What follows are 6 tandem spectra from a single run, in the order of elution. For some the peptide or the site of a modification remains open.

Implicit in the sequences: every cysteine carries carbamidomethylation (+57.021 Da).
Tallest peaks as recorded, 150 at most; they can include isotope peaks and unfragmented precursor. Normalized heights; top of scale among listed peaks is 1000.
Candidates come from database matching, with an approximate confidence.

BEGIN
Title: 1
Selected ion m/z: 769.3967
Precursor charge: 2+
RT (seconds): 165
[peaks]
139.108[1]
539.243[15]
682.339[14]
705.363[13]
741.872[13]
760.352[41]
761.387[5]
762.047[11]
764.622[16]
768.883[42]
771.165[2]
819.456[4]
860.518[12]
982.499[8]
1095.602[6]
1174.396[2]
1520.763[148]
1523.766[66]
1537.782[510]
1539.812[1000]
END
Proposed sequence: QGQELYKEMQKR
Probability: 60%
Peak labels: y6 (819.456); y7 +Y (982.499); y8 +L (1095.602); y11^2 +GQE (705.363); b11^2 (682.339); b5-NH3 (539.243); parent (1537.782)

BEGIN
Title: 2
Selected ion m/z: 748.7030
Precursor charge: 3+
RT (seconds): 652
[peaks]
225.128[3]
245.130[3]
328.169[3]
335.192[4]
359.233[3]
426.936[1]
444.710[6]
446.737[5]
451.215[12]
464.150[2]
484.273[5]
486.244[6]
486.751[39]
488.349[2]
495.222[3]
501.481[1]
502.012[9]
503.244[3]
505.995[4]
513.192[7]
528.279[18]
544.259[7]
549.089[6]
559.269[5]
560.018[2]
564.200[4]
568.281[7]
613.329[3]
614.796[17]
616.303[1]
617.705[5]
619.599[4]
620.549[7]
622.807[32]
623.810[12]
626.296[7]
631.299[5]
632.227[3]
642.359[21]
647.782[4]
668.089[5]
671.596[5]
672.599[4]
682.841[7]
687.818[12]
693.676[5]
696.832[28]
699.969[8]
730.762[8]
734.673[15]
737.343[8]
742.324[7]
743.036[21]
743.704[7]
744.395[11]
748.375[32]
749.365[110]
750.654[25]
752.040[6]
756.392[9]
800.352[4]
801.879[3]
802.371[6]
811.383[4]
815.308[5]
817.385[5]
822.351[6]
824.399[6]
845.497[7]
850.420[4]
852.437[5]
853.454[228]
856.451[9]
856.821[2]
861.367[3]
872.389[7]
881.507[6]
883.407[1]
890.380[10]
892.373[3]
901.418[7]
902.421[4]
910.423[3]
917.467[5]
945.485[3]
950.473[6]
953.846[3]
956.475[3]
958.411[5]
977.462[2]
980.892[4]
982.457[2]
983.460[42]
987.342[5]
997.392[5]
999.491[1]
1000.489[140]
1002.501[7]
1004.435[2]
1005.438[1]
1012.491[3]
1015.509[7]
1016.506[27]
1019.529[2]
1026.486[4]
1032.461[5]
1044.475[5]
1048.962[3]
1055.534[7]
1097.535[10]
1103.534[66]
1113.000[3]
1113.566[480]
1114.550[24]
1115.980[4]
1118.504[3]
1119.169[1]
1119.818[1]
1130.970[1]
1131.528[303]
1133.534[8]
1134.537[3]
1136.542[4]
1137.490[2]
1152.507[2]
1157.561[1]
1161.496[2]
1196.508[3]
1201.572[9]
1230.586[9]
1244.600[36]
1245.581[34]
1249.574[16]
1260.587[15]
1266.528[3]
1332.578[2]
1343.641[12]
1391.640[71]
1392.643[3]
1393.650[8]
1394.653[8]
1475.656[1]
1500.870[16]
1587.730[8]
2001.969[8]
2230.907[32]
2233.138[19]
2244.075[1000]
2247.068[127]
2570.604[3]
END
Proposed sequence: LQKNECQVMPYPNPADIAR
Probability: 90%
Modified residues: only the fixed ones; Molecular formula: C96H154N28O30S2; Calculated mass: 2243.0827 Da; Error: +2.0 ppm; Bond coverage: 9 of 18
Peak labels: y3 +IAR (359.233); y6 +PAD (642.359); y7 +N (756.392); y8 +P (853.454); y9 +Y (1016.506); y10 +P (1113.566); y11 +M (1244.600); y11^2 (622.807); b5 (613.329); b7 +CQ (901.418); b7^2 (451.215); b8 +V (1000.489); b9 +M (1131.528); b10^2 +P (614.796); b11 +Y (1391.640); b13^2 +PN (801.879); y5-NH3 (528.279); y9-NH3 (999.491); y15-NH3^2 (872.389); b7-H2O (883.407); b8-NH3 (983.460); b11-NH3^2 (687.818); b18-H2O^2 (1026.486); a9 (1103.534); parent-NH3^3 (743.036); parent (2244.075); VMP internal (328.169); PNPAD internal (495.222); b7 13C (902.421); b11 13C (1392.643)

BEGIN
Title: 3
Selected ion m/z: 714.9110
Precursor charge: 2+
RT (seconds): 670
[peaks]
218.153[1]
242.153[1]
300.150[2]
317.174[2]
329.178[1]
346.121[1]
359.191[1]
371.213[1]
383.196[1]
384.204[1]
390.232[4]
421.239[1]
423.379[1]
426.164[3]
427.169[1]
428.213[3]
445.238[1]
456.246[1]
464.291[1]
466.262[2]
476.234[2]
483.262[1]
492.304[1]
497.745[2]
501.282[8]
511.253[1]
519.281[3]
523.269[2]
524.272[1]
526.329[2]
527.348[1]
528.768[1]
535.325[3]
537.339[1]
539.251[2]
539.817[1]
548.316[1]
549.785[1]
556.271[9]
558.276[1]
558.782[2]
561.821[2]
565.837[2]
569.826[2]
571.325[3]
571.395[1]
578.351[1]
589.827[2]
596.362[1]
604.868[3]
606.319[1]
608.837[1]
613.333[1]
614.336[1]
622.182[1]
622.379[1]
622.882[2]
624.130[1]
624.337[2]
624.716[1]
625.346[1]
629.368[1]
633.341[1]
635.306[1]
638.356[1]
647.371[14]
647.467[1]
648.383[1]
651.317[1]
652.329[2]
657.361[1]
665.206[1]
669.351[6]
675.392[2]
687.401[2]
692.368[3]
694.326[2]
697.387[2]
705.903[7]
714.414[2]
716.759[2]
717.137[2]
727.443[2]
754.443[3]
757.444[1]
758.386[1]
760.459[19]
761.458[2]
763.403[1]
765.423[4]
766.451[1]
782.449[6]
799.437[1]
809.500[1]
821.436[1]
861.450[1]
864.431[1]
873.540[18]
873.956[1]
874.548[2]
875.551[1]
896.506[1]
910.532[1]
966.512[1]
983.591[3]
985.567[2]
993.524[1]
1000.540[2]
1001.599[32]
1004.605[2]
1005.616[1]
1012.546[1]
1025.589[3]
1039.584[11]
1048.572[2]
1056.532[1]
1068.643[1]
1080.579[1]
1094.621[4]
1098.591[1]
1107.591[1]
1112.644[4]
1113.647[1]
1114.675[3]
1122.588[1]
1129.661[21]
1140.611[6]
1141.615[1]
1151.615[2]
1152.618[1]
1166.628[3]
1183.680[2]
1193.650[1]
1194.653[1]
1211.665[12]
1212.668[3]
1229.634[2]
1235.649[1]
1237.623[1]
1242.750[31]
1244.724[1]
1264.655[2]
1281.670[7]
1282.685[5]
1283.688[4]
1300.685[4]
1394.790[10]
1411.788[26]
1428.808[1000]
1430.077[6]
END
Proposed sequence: GELQQLIKETAAK
Probability: 90%
Modified residues: none; Molecular formula: C62H109N17O21; Calculated mass: 1427.7984 Da; Error: +6.3 ppm; Bond coverage: 10 of 12
Peak labels: y2 +AK (218.153); y4 +TA (390.232); y5 +E (519.281); y6 +K (647.371); y7 +I (760.459); y8 +L (873.540); y9 +Q (1001.599); y10 +Q (1129.661); y11 +L (1242.750); b4 (428.213); b5 +Q (556.271); b6 +L (669.351); b7 +I (782.449); b8 +K (910.532); b9 +E (1039.584); b10 +T (1140.611); b11 +A (1211.665); y6-H2O (629.368); y9-H2O (983.591); y9-H2O^2 (492.304); y10-NH3 (1112.644); b5-NH3 (539.251); b6-NH3 (652.329); b7-NH3 (765.423); b10-H2O^2 (561.821); b11-H2O (1193.650); b12-NH3^2 (633.341); a7 (754.443); parent-H2O^2 (705.903); parent (1428.808); y7 13C (761.458); y8 13C (874.548); y8 13C2 (875.551); y10-NH3 13C (1113.647); b10 13C (1141.615); b11-H2O 13C (1194.653); b11 13C (1212.668)

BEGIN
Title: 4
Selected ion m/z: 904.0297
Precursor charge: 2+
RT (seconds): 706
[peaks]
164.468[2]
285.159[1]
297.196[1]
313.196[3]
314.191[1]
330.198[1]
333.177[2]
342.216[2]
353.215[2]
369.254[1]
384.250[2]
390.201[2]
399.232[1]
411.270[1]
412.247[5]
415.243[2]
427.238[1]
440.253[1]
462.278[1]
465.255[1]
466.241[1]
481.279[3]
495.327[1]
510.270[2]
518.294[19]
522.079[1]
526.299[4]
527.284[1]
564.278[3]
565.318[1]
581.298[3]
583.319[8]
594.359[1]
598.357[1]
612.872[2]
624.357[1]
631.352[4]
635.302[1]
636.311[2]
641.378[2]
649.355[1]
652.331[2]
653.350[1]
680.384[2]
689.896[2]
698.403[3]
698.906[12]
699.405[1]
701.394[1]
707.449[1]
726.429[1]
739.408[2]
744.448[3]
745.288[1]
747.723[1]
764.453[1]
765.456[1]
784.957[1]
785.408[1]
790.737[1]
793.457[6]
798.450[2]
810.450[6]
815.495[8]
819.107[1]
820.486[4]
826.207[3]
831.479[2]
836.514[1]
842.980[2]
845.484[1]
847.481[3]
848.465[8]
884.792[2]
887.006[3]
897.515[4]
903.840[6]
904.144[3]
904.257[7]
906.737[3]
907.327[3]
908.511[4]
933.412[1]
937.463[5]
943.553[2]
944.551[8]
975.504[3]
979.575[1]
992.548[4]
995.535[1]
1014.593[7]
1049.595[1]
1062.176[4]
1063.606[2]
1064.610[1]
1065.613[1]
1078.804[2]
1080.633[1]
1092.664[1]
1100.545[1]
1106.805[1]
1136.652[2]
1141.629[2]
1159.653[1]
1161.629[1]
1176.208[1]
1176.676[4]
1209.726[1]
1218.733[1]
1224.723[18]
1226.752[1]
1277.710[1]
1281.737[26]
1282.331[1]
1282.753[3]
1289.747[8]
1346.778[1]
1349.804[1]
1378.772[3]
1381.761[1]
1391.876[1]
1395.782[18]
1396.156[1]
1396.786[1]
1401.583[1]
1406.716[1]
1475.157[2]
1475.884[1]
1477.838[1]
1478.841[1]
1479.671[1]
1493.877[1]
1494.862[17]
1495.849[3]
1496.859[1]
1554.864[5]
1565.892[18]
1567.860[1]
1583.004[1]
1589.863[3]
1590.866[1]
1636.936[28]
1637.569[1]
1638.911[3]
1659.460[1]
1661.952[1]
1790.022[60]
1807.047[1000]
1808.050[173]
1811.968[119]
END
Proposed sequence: AVAAVNGPIAQALIGKDAK
Probability: 90%
Modified residues: none; Molecular formula: C80H139N23O24; Calculated mass: 1806.0363 Da; Error: +4.7 ppm; Bond coverage: 15 of 18
Peak labels: y3 +DAK (333.177); y5 +GK (518.294); y7 +LI (744.448); y8 +A (815.495); y9 +Q (943.553); y10 +A (1014.593); y12 +PI (1224.723); y12^2 (612.872); y13 +G (1281.737); y13^2 (641.378); y14 +N (1395.782); y14^2 (698.403); y15 +V (1494.862); y16 +A (1565.892); y17 +A (1636.936); b5 (412.247); b6 +N (526.299); b7 +G (583.319); b9 +PI (793.457); b11 +AQ (992.548); b13 +AL (1176.676); b14 +I (1289.747); b15 +G (1346.778); b17 +KD (1589.863); y14-NH3 (1378.772); y14-NH3^2 (689.896); y15-NH3 (1477.838); y15-NH3^2 (739.408); y17-NH3^2 (810.450); b11-NH3 (975.504); b13-NH3 (1159.653); a9 (765.456); y14 13C (1396.786); y15-NH3 13C (1478.841); b17 13C (1590.866)

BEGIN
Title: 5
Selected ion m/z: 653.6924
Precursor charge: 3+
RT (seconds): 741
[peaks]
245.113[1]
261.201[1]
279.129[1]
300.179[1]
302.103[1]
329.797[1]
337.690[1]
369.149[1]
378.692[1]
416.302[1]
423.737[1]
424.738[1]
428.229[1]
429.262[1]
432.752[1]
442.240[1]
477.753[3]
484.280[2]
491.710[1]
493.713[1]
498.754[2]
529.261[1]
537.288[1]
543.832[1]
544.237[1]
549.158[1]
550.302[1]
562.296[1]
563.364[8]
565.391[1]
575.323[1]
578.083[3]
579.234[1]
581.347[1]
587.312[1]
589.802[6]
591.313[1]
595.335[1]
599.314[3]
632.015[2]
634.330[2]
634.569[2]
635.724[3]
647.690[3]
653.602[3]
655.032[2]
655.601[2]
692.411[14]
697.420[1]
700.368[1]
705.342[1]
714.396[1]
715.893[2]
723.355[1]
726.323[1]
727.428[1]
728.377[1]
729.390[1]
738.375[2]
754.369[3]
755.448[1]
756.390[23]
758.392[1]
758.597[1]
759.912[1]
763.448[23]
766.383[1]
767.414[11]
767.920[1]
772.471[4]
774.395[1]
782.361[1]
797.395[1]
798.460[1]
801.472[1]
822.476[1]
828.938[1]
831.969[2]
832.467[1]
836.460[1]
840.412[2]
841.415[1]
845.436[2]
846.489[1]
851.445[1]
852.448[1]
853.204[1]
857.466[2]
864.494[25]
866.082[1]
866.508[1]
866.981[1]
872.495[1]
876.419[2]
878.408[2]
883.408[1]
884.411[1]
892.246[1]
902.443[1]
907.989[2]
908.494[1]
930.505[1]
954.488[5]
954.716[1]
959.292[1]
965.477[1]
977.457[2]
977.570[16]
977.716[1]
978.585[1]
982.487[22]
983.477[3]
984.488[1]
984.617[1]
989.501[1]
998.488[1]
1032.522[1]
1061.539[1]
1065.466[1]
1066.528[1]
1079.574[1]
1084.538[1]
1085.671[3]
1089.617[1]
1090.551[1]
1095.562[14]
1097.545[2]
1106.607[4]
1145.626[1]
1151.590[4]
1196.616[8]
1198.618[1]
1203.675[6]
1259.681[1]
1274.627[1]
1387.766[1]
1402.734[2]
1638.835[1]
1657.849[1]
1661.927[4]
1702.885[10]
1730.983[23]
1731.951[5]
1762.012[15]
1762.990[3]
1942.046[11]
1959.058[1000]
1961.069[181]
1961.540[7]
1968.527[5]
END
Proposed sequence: VEERELPELTAEFIKR
Probability: 90%
Modified residues: none; Molecular formula: C87H143N23O28; Calculated mass: 1958.0473 Da; Error: +4.1 ppm; Bond coverage: 8 of 15
Peak labels: y3 +IKR (416.302); y4 +F (563.364); y5 +E (692.411); y6 +A (763.448); y7 +T (864.494); y7^2 (432.752); y10 +PEL (1203.675); y15^2 (930.505); b6 (756.390); b8 +PE (982.487); b9 +L (1095.562); b10 +T (1196.616); b11^2 +A (634.330); y7-H2O (846.489); y12-H2O^2 (714.396); y14-NH3^2 (857.466); b6-H2O (738.375); b10-H2O^2 (589.802); b14-H2O (1638.835); a8 (954.488); parent-H2O^3 (647.690); parent (1959.058)
Likely also present: AEVKFEGDTLVNRIELK/3 at m/z 654.36, with b5 (575.323); y6 (772.471); b9 (977.457); y8 (984.617); y9 (1085.671); b10 (1090.551); y14 (1661.927)

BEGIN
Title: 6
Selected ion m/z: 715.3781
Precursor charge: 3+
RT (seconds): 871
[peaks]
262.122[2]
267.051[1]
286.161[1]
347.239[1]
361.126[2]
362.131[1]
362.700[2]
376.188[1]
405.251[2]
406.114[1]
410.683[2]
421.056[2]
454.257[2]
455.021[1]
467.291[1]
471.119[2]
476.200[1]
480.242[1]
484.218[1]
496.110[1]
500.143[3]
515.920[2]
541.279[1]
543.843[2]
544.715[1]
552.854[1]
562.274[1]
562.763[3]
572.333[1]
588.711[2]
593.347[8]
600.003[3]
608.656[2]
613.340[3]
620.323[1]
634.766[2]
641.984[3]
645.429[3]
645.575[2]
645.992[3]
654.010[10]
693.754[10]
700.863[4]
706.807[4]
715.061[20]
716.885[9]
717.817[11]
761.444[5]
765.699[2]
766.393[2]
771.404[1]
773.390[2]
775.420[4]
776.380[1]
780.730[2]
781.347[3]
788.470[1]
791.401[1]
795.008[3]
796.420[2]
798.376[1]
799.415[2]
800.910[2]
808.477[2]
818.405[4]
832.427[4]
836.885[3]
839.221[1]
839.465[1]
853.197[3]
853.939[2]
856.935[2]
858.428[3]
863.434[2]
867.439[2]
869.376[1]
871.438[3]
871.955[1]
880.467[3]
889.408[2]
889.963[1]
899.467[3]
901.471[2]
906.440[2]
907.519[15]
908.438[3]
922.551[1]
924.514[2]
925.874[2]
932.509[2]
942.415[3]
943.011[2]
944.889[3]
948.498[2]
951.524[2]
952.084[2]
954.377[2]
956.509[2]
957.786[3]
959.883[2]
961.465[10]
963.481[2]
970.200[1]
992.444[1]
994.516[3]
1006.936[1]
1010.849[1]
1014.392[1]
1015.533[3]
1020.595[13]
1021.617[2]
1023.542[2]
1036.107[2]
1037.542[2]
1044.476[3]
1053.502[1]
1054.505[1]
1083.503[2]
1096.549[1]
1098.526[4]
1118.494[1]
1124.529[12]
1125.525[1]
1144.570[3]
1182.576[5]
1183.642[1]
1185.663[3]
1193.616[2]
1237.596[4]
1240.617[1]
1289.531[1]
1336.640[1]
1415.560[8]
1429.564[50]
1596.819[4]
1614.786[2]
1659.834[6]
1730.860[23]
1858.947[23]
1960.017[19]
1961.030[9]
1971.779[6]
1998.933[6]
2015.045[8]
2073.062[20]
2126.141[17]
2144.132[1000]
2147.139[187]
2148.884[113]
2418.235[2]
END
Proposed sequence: ALTKAEMSEYLFDKLGLSK
Probability: 90%
Modified residues: none; Molecular formula: C97H158N22O30S; Calculated mass: 2143.1235 Da; Error: -5.1 ppm; Bond coverage: 11 of 18
Peak labels: y6 (645.429); y8 +FD (907.519); y8^2 (454.257); y9 +L (1020.595); y14 (1659.834); y15 +A (1730.860); y16 +K (1858.947); y16^3 (620.323); y17 +T (1960.017); y18 +L (2073.062); b8 (832.427); b9 +E (961.465); b10 +Y (1124.529); b10^2 (562.763); b11 +L (1237.596); b16^2 (899.467); y15-H2O^2 (856.935); b5-H2O (467.291); parent (2144.132); b10 13C (1125.525); y17 13C (1961.030)

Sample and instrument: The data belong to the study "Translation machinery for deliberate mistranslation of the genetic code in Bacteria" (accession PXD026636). Derived from Escherichia coli. Experimental condition: material: affinity-purified GFP-mCherry reporter protein; extract: trypsin and chymotrypsin digest. Peptides were produced with trypsin as the protease. The instrument in this experiment was timsTOF Pro.